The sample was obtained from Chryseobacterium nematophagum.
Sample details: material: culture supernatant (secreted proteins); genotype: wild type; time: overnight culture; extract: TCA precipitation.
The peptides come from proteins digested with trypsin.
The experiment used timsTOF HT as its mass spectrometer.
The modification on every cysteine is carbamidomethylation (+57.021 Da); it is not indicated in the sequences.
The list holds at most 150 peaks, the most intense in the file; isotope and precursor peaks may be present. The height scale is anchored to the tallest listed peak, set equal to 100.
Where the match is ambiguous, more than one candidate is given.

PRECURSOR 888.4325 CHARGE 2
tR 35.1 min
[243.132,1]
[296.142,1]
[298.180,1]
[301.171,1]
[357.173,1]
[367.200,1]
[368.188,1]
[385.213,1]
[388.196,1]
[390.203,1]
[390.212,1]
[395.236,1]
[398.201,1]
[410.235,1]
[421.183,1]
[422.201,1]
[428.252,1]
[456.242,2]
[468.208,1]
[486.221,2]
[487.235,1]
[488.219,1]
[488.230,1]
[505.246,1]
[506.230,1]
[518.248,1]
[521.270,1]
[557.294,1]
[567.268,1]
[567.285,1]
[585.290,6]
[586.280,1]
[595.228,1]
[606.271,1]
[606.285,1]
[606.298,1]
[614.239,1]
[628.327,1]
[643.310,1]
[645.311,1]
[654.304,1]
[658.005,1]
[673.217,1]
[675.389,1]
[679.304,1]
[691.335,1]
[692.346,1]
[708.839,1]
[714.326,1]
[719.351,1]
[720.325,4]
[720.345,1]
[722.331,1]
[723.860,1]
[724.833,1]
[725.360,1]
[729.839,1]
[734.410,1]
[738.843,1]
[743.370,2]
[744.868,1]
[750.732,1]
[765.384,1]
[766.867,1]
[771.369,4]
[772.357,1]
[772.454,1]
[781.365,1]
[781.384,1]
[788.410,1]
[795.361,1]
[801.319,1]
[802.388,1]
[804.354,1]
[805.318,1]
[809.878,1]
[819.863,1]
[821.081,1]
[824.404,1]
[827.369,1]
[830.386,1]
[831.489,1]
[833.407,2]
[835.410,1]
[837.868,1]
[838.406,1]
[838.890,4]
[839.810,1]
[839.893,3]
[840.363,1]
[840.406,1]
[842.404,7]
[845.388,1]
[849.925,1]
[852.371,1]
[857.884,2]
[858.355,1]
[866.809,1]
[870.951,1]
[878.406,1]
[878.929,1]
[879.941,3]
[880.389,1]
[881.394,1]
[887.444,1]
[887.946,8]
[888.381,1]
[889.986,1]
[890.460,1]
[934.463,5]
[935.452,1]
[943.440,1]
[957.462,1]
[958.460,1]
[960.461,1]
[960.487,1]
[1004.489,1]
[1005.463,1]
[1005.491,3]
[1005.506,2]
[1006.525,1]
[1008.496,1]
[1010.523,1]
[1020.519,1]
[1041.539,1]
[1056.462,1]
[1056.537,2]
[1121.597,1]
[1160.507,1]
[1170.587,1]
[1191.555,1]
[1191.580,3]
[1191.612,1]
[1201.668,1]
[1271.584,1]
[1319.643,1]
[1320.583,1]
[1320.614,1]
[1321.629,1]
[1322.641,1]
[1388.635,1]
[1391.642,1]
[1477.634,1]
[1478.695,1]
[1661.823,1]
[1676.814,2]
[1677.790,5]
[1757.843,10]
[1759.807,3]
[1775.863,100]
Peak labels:
390.212  y3 +NTR
505.246  y4 +N(+0.98)
606.285  y5 +T
720.325  y6 +N
833.407  y7 +L
934.463  y8 +T
1005.491  y9 +A
1191.580  y10 +W
1320.614  y11 +E
1391.642  y12 +A
1478.695  y13 +S
1676.814  y15 +PT
838.890  y15^2
298.180  b3 +VPT
385.213  b4 +S
456.242  b5 +A
585.290  b6 +E
771.369  b7 +W
842.404  b8 +A
943.440  b9 +T
1056.537  b10 +L
1170.587  b11 +N
487.235  y4-H2O
488.219  y4-NH3
781.365  y14-H2O^2
830.386  y15-NH3^2
367.200  b4-H2O
567.285  b6-H2O
824.404  b8-H2O
428.252  a5
557.294  a6
743.370  a7
1775.863  prec
486.221  internal PTSAE
Possible peptides:
1. VPTSAEWATLNTN(+0.98)NTR - 0.50
2. VPTSAEWATLNTNN(+0.98)TR - 0.45
The site of the modification is ambiguous.